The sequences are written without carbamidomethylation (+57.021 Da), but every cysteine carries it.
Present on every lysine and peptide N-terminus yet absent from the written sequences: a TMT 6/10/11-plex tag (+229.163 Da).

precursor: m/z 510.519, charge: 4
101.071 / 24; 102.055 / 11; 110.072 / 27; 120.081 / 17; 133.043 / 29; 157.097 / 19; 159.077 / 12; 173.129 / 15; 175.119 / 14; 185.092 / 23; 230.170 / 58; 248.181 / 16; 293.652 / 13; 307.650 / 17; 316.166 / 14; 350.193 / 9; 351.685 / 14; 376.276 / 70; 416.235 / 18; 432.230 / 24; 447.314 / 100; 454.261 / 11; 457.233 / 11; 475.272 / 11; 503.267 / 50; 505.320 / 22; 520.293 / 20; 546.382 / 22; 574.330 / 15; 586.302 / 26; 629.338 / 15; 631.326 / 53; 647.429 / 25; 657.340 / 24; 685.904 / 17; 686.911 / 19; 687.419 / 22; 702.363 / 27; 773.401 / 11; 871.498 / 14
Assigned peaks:
mz,ion
101.07,Q immonium
102.06,E immonium
133.04,C(cam) immonium
159.08,internal-SA
230.17,cleaved tag
376.28,y1
432.23,b2
447.31,y2
475.27,a3
503.27,b3
546.38,y3
631.33,b4
647.43,y4
702.36,b5
773.40,b6
Best hit: DSAQAATGECTATVAK (99%)
Modifications: only the fixed ones; Theoretical neutral mass: 2038.0407 Da; Explained intensity: 55%; Bonds covered: 9 of 15; Protein: Kininogen-1 (KNG1, P01044); Observed mass: 2038.047 Da; Order taken from the database: D1-S2, T7-A12

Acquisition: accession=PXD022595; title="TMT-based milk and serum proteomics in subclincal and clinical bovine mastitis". Source species: Bos taurus. Conditions of this sample: material: serum. Proteolytic enzyme: trypsin. The instrument in this experiment was Q Exactive.